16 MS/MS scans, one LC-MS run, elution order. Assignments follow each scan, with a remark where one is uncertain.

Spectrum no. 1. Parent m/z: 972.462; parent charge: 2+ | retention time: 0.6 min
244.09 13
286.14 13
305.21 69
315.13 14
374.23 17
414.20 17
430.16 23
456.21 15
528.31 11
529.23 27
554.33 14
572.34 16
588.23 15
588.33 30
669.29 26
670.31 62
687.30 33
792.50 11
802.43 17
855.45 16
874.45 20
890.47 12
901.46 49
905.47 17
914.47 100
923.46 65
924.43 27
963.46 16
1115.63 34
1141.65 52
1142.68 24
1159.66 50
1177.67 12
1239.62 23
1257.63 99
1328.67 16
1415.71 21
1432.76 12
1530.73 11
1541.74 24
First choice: VGEQDSAPTQEK[+4.0251]PTS[+79.9663]PGK[+4.0251], almost certain, 98%
Modified residues: a SILAC label on K12, phosphorylation on S15 and a SILAC label on K18 | Calculated mass: 1942.9125 Da | Share of listed intensity explained: 58% | Bonds covered: 8 of 17 | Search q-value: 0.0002
Identified fragments: 1257.63 = y11 | 305.21 = y3 | 670.31 = y6 | 1159.66 = y11-98 | 687.30 = b7 | 588.33 = internal-PTQEK[+4.0251] | 529.23 = b5 | 669.29 = b7-18 | 1541.74 = b15-98 | 1239.62 = y11-18 | 430.16 = internal-GEQD | 1415.71 = y13 | 414.20 = b4 | 802.43 = y7 | 374.23 = y4-98 | 963.46 = p-18^2+ | 1328.67 = y12 | 572.34 = y6-98 | 456.21 = internal-PTQE | 315.13 = internal-GEQ | 244.09 = internal-QD | 286.14 = b3 | 1432.76 = y14-98 | 1530.73 = y14

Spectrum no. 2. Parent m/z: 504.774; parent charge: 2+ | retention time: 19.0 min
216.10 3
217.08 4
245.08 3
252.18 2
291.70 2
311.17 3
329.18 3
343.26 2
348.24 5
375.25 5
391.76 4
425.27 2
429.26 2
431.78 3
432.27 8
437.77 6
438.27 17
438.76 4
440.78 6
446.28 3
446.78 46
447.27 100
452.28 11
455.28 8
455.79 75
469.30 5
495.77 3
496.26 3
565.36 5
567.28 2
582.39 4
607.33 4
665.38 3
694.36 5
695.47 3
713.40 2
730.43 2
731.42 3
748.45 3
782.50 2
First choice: QSLLGS[+79.9663]R[+6.0201]R[+6.0201], highly likely, 95%
Modified residues: phosphorylation on S6, a heavy SILAC label on R7 and a heavy SILAC label on R8 | Calculated mass: 1007.5316 Da | Share of listed intensity explained: 33% | Bonds covered: 4 of 7 | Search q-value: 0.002
Identified fragments: 455.79 = p-98^2+ | 348.24 = y6-98^2+ | 469.30 = y4-98 | 582.39 = y5-98 | 391.76 = y7-98^2+ | 216.10 = b2 | 329.18 = b3 | 495.77 = p-18^2+ | 695.47 = y6-98 | 311.17 = b3-18 | 496.26 = p-17^2+ | 291.70 = y5-98^2+ | 730.43 = b7-98 | 782.50 = y7-98 | 567.28 = y4 | 343.26 = y2

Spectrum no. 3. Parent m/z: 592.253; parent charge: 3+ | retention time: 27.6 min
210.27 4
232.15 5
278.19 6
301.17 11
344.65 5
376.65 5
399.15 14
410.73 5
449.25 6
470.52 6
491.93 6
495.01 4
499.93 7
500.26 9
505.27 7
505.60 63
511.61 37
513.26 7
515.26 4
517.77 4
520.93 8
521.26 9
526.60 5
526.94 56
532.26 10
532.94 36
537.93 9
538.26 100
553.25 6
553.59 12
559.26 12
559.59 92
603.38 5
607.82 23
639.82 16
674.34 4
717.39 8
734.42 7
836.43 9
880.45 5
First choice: S[+79.9663]R[+6.0201]S[+79.9663]PM[+15.9949]HYMYR[+6.0201]PR[+6.0201], almost certain, 99%
Modified residues: phosphorylation on S1, a heavy SILAC label on R2, phosphorylation on S3, oxidation on M5, a heavy SILAC label on R10 and a heavy SILAC label on R12 | Calculated mass: 1773.7380 Da | Share of listed intensity explained: 30% | Bonds covered: 6 of 11 | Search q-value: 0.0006
Identified fragments: 559.59 = p-98^3+ | 607.82 = y9-64^2+ | 639.82 = y9^2+ | 399.15 = b3-98 | 717.39 = y5-17 | 734.42 = y5 | 449.25 = y6^2+ | 278.19 = y2 | 603.38 = y4 | 880.45 = y6-17 | 232.15 = b2-98 | 517.77 = y7^2+ | 674.34 = y10-98^2+

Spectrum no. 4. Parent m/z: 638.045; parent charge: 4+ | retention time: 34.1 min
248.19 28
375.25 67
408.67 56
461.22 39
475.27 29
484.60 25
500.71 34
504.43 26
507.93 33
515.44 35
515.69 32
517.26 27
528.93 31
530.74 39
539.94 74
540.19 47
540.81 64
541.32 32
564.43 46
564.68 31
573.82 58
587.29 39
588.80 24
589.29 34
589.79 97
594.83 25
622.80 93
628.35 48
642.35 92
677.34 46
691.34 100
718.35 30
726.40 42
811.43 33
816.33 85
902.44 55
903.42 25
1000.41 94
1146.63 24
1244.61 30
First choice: R[+6.0201]HSAS[+79.9663]NLHALAHPAPSPGSC[+57.0215]S[+79.9663]PK[+4.0251], about even, 45%; alternatively R[+6.0201]HS[+79.9663]ASNLHALAHPAPSPGSC[+57.0215]S[+79.9663]PK[+4.0251], less likely, 25%; alternatively R[+6.0201]HSAS[+79.9663]NLHALAHPAPSPGS[+79.9663]C[+57.0215]SPK[+4.0251], less likely, 10%; alternatively R[+6.0201]HS[+79.9663]ASNLHALAHPAPSPGS[+79.9663]C[+57.0215]SPK[+4.0251], less likely, 5%
The doubt is over which residue is modified.
Identified fragments, taking the likeliest candidate: 691.34 = b12^2+ | 1000.41 = y9 | 622.80 = b11^2+ | 642.35 = b12-98^2+ | 816.33 = y7 | 573.82 = b11-98^2+ | 408.67 = y7^2+ | 902.44 = y9-98 | 726.40 = b14-98^2+ | 587.29 = b10^2+ | 461.22 = b12^3+ | 530.74 = b9^2+ | 500.71 = y9^2+ | 1244.61 = b11 | 718.35 = y7-98 | 248.19 = y2 | 517.26 = b14^3+ | 1146.63 = b11-98

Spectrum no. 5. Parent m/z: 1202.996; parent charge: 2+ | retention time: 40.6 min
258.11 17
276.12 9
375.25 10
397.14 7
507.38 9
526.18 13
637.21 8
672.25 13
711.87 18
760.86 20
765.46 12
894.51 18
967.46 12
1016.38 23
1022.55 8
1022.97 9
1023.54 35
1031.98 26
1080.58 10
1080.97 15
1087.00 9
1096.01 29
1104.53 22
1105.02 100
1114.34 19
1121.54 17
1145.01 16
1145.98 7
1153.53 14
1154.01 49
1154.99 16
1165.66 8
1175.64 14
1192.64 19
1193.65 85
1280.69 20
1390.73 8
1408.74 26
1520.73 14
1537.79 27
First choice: K[+4.0251]LEK[+4.0251]EEEEGISQES[+79.9663]S[+79.9663]EEEQ, almost certain, 99%
Modified residues: a SILAC label on K1, a SILAC label on K4, phosphorylation on S14 and phosphorylation on S15 | Calculated mass: 2403.9695 Da | Share of listed intensity explained: 46% | Bonds covered: 11 of 18 | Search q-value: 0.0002
Identified fragments: 1193.65 = b10 | 1154.01 = p-98^2+ | 1023.54 = b8 | 1537.79 = b13 | 1408.74 = b12 | 1280.69 = b11 | 894.51 = b7 | 258.11 = y2-18 | 1080.97 = b18-98^2+ | 1175.64 = b10-18 | 765.46 = b6 | 1080.58 = b9 | 375.25 = b3 | 276.12 = y2 | 507.38 = b4 | 1390.73 = b12-18 | 1165.66 = a10

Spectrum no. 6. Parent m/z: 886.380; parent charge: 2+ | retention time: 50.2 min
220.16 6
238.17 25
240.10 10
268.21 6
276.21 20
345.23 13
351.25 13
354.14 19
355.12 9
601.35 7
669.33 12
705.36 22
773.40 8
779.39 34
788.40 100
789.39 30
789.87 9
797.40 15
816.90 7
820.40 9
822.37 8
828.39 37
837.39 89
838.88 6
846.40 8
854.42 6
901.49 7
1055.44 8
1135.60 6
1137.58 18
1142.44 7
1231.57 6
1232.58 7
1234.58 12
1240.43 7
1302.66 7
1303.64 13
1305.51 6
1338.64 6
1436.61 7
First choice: R[+6.0201]LS[+79.9663]SS[+79.9663]ESEESYLSK[+4.0251], less likely, 30%; alternatively R[+6.0201]LS[+79.9663]SSES[+79.9663]EESYLSK[+4.0251], less likely, 30%; alternatively R[+6.0201]LS[+79.9663]S[+79.9663]SESEESYLSK[+4.0251], less likely, 20%
The doubt is over which residue is modified.
Identified fragments, taking the likeliest candidate: 837.39 = p-98^2+ | 238.17 = y2 | 276.21 = b2 | 351.25 = y3 | 345.23 = b3-98 | 1436.61 = b12-98 | 601.35 = y5 | 1240.43 = b10-18 | 1232.58 = y11-98 isotope | 220.16 = y2-18 | 1231.57 = y11-98

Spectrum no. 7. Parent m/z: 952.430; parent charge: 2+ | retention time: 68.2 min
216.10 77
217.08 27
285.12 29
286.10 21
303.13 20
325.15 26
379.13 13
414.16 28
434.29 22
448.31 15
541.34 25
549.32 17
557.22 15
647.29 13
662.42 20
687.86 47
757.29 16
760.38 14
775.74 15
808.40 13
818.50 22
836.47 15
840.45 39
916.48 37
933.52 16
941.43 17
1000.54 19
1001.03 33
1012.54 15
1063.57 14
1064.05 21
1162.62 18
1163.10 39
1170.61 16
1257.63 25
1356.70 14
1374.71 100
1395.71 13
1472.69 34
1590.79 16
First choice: SQSEPSEQDGVLDLS[+79.9663]TK[+4.0251], about even, 50%; alternatively SQSEPSEQDGVLDLST[+79.9663]K[+4.0251], about even, 45%
The doubt is over which residue is modified.
Identified fragments, taking the likeliest candidate: 1374.71 = y13-98 | 216.10 = b2 | 687.86 = y13-98^2+ | 916.48 = y8 | 1472.69 = y13 | 285.12 = b3-18 | 414.16 = b4-18 | 217.08 = internal-SE | 434.29 = y4-98 | 818.50 = y8-98 | 286.10 = b3-17 | 303.13 = b3 | 549.32 = y5-98 | 933.52 = y9-98 | 1590.79 = y15-98 | 557.22 = internal-PSEQD | 760.38 = y6 | 647.29 = y5

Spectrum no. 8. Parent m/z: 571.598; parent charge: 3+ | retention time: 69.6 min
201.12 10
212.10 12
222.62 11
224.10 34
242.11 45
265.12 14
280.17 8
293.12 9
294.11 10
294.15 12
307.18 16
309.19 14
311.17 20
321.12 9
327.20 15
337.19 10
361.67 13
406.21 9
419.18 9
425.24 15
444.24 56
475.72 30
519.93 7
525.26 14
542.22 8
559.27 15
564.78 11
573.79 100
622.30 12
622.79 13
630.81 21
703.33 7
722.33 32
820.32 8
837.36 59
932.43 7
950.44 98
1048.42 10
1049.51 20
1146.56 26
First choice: GPSLNPVLDYDHGS[+79.9663]R[+6.0201], almost certain, 99%
Modified residues: phosphorylation on S14 and a heavy SILAC label on R15 | Calculated mass: 1711.7662 Da | Share of listed intensity explained: 84% | Bonds covered: 5 of 14 | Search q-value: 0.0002
Identified fragments: 573.79 = y10-98^2+ | 950.44 = y8-98 | 837.36 = y7-98 | 444.24 = y4-98 | 242.11 = b3 | 224.10 = b3-18 | 722.33 = y6-98 | 475.72 = y8-98^2+ | 1146.56 = y10-98 | 630.81 = y11-98^2+ | 1049.51 = y9-98 | 311.17 = internal-NPV | 307.18 = y3-98 | 559.27 = y5-98 | 425.24 = internal-PVLD | 525.26 = y9-98^2+ | 622.79 = y10^2+ | 361.67 = y6-98^2+ | 212.10 = internal-NP | 222.62 = y4-98^2+ | 201.12 = internal-SL | 337.19 = b4-18 | 1048.42 = y8 | 419.18 = y7-98^2+ | 542.22 = y4 | 820.32 = y6 | 703.33 = internal-PVLDYD

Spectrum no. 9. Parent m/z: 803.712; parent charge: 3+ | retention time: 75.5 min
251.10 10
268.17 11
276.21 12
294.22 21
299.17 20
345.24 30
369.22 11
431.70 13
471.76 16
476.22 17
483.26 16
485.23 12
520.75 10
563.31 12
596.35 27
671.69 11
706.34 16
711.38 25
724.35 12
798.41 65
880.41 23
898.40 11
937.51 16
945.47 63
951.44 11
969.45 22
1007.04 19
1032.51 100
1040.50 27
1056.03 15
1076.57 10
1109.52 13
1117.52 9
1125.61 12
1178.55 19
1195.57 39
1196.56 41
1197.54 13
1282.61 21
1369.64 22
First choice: R[+6.0201]LS[+79.9663]PPSSSAASSYSFSDLNSTR[+6.0201], highly likely, 95%
Modified residues: a heavy SILAC label on R1, phosphorylation on S3 and a heavy SILAC label on R22 | Calculated mass: 2408.1048 Da | Share of listed intensity explained: 78% | Bonds covered: 13 of 21 | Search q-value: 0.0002
Identified fragments: 1032.51 = y9 | 798.41 = y7 | 945.47 = y8 | 1196.56 = b12-18 | 1195.57 = y10 | 345.24 = b3-98 | 596.35 = y5 | 1040.50 = b10 | 711.38 = y6 | 880.41 = b8-18 | 1369.64 = y12 | 969.45 = b9 | 1282.61 = y11 | 1178.55 = y10-17 | 476.22 = b9-18^2+ | 471.76 = b10-98^2+ | 483.26 = y4 | 706.34 = b6-18 | 1109.52 = b11-18 | 276.21 = b2 | 724.35 = b6 | 485.23 = b9^2+ | 369.22 = y3 | 951.44 = b9-18 | 251.10 = internal-SY | 520.75 = b10^2+

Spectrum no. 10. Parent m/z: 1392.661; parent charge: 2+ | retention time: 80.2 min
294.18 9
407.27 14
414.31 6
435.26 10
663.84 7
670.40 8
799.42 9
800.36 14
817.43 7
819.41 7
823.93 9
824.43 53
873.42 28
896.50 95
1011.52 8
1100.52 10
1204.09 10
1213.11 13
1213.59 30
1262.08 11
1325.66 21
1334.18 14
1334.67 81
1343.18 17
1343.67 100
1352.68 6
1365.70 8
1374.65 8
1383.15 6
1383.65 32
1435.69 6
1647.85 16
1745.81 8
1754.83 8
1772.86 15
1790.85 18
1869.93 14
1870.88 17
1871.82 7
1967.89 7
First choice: EK[+4.0251]PELSEPSHLNGPSS[+79.9663]DPEAAFLSR[+6.0201], about even, 45%; alternatively EK[+4.0251]PELSEPSHLNGPS[+79.9663]SDPEAAFLSR[+6.0201], about even, 40%
The doubt is over which residue is modified.
Identified fragments, taking the likeliest candidate: 1343.67 = p-98^2+ | 896.50 = y8 | 1383.65 = p-18^2+ | 1790.85 = b17-98 | 1772.86 = y17-98 | 1869.93 = y18-98 | 1213.11 = y23-98^2+ | 1262.08 = y23^2+ | 799.42 = b7-18 | 670.40 = y6 | 1365.70 = b12 | 1011.52 = y9 | 1967.89 = y18 | 817.43 = b7 | 1871.82 = b17-17 | 1435.69 = y14-98

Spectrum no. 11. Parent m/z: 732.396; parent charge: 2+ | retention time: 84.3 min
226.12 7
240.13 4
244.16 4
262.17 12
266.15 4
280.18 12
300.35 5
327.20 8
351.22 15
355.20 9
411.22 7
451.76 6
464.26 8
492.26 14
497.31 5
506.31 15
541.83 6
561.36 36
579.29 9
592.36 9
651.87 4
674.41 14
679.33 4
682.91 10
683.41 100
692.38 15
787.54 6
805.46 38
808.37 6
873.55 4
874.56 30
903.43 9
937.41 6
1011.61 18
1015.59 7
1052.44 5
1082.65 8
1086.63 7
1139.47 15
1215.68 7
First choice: S[+79.9663]LTAHSLLPLAEK[+4.0251], almost certain, 98%
Modified residues: phosphorylation on S1 and a SILAC label on K13 | Calculated mass: 1462.7735 Da | Share of listed intensity explained: 77% | Bonds covered: 7 of 12
Identified fragments: 683.41 = p-98^2+ | 805.46 = b8-98 | 561.36 = y5 | 874.56 = y8 | 1011.61 = y9 | 351.22 = y3 | 692.38 = b7-98 | 506.31 = y9^2+ | 492.26 = b5-98 | 280.18 = y2 | 262.17 = y2-18 | 903.43 = b8 | 579.29 = b6-98 | 592.36 = y11^2+ | 355.20 = b4-98 | 1082.65 = y10 | 1086.63 = b11-98 | 1215.68 = b12-98 | 411.22 = internal-PLAE | 1015.59 = b10-98 | 541.83 = y10^2+ | 451.76 = b9-98^2+ | 497.31 = y9-18^2+

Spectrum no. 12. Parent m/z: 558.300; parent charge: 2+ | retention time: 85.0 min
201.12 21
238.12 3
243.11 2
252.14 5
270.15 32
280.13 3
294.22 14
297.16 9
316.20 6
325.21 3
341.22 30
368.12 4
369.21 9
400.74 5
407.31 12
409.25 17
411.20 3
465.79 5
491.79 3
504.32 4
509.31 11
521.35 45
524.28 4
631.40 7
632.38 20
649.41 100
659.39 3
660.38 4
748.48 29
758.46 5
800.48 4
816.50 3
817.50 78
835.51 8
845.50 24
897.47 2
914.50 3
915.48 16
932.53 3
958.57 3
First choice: SLS[+79.9663]VQNLIR[+6.0201], almost certain, 99%
Modified residues: phosphorylation on S3 and a heavy SILAC label on R9 | Calculated mass: 1114.5843 Da | Share of listed intensity explained: 81% | Bonds covered: 6 of 8 | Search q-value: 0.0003
Identified fragments: 649.41 = y5 | 817.50 = y7-98 | 521.35 = y4 | 270.15 = b3-98 | 341.22 = internal-NLI | 748.48 = y6 | 201.12 = b2 | 632.38 = y5-17 | 409.25 = y7-98^2+ | 915.48 = y7 | 294.22 = y2 | 407.31 = y3 | 509.31 = p-98^2+ | 369.21 = b4-98 | 465.79 = y8-98^2+ | 504.32 = y4-17 | 368.12 = b3 | 325.21 = y5^2+ | 243.11 = internal-QN | 897.47 = y7-18

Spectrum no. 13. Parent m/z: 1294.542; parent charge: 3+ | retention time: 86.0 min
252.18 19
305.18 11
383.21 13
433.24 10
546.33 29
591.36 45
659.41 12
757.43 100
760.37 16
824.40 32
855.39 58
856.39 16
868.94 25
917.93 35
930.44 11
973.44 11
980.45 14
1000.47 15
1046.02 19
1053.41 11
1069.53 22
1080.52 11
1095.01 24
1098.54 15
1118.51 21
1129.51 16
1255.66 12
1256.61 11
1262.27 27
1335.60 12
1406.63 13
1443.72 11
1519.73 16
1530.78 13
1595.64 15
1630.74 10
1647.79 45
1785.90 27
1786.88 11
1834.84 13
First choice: VADSSSFDEDSSDALS[+79.9663]PEQPASHESQGSVPS[+79.9663]PLEAR[+6.0201], about even, 55%
Identified fragments: 757.43 = y7-98 | 591.36 = y5 | 917.93 = y17^2+ | 868.94 = y17-98^2+ | 1095.01 = y20^2+ | 252.18 = y2 | 1046.02 = y20-98^2+ | 1129.51 = y21-98^2+ | 1595.64 = b16-98 | 1098.54 = y10 | 1834.84 = y17 | 1080.52 = y10-18 | 1053.41 = b10 | 973.44 = y18-17^2+

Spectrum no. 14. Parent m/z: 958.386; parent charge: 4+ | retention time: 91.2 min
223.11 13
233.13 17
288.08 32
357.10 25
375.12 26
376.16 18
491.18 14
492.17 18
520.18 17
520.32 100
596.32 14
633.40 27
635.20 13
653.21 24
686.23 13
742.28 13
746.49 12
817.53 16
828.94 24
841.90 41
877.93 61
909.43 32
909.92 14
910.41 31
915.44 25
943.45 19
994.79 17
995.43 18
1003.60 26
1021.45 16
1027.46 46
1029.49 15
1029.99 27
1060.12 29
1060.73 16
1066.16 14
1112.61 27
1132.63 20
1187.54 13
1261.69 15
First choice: DGDSYDPYDFS[+79.9663]DTEEEMPQVHT[+79.9663]PK[+4.0251]TADSQETK[+4.0251], about even, 45%; alternatively DGDSYDPY[+79.9663]DFSDTEEEMPQVHT[+79.9663]PK[+4.0251]TADSQETK[+4.0251], less likely, 25%; alternatively DGDSYDPYDFSDT[+79.9663]EEEMPQVHT[+79.9663]PK[+4.0251]TADSQETK[+4.0251], less likely, 10%
The doubt is over which residue is modified.
Identified fragments, taking the likeliest candidate: 877.93 = y15^2+ | 288.08 = b3 | 1060.12 = y26^3+ | 1112.61 = y10 | 375.12 = b4 | 357.10 = b4-18 | 653.21 = b6 | 828.94 = y15-98^2+ | 943.45 = y16^2+ | 491.18 = internal-DPYD | 596.32 = y5 | 635.20 = b6-18 | 1187.54 = y20^2+

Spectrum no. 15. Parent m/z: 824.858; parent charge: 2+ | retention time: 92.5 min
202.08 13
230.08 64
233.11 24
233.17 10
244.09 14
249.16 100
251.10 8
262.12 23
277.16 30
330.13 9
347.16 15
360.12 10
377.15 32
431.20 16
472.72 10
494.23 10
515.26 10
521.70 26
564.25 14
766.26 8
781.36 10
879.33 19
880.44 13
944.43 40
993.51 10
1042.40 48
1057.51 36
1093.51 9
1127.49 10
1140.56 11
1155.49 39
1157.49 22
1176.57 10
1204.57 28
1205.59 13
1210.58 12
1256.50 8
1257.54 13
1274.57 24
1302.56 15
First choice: YLSM[+15.9949]S[+79.9663]R[+6.0201]SDIFNDV, about even, 40%; alternatively YLS[+79.9663]M[+15.9949]SR[+6.0201]SDIFNDV, less likely, 25%; alternatively YLSM[+15.9949]SR[+6.0201]S[+79.9663]DIFNDV, less likely, 25%
The doubt is over which residue is modified.
Identified fragments, taking the likeliest candidate: 249.16 = a2 | 230.08 = internal-ND | 1042.40 = b8 | 944.43 = b8-98 | 1155.49 = b9 | 1057.51 = b9-98 | 377.15 = internal-FND | 277.16 = b2 | 1204.57 = b10-98 | 521.70 = b8^2+ | 1274.57 = y11-98 | 233.11 = y2 | 262.12 = internal-FN | 347.16 = y3 | 1302.56 = b10 | 202.08 = internal-ND-28 | 494.23 = y4 | 1127.49 = a9 | 472.72 = b8-98^2+ | 330.13 = y3-17

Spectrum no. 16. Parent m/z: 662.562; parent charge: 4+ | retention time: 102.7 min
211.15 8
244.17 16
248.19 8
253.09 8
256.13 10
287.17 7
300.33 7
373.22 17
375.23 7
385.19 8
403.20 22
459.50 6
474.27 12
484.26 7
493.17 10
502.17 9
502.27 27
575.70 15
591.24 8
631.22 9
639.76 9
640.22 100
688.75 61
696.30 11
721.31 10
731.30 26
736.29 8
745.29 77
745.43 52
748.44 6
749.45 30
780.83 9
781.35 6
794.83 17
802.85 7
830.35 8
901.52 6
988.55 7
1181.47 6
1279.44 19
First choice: HDS[+79.9663]SGSGHSAFEPLVASGVPASFVPK, less likely, 30%; alternatively HDSS[+79.9663]GSGHSAFEPLVASGVPASFVPK, less likely, 20%; alternatively HDSSGS[+79.9663]GHSAFEPLVASGVPASFVPK, less likely, 20%; alternatively HDSSGSGHS[+79.9663]AFEPLVASGVPASFVPK, less likely, 20%
The doubt is over which residue is modified.
Identified fragments, taking the likeliest candidate: 640.22 = b12^2+ | 745.29 = b14^2+ | 688.75 = b13^2+ | 745.43 = y7 | 502.27 = internal-PASFV | 403.20 = internal-PASF | 1279.44 = b12 | 794.83 = b15^2+ | 373.22 = y7^2+ | 244.17 = y2 | 575.70 = b11^2+ | 696.30 = b14-98^2+ | 493.17 = b10-18^2+ | 256.13 = internal-PAS | 631.22 = b12-18^2+ | 639.76 = b13-98^2+ | 502.17 = b10^2+ | 830.35 = b16^2+ | 591.24 = b12-98^2+ | 253.09 = b2 | 736.29 = b14-18^2+ | 211.15 = internal-PL | 988.55 = y10 | 901.52 = y9 | 1181.47 = b12-98 | 459.50 = b13^3+

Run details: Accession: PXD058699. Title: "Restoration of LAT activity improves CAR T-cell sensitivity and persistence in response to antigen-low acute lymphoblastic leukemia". Organism(s): Homo sapiens. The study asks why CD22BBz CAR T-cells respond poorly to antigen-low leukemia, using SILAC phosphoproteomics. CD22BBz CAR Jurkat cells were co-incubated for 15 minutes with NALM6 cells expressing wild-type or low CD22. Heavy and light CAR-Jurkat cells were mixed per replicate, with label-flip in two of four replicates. Sample conditions: strain: Jurkat (CD22BBz CAR clone) co-incubated with NALM6; material: cells; time: 15 min co-incubation; extract: phosphopeptides (TiO2 and Fe-NTA enrichment); fraction: high pH fraction 6. Digested with trypsin. Data were collected with HCD fragmentation on Q Exactive HF-X.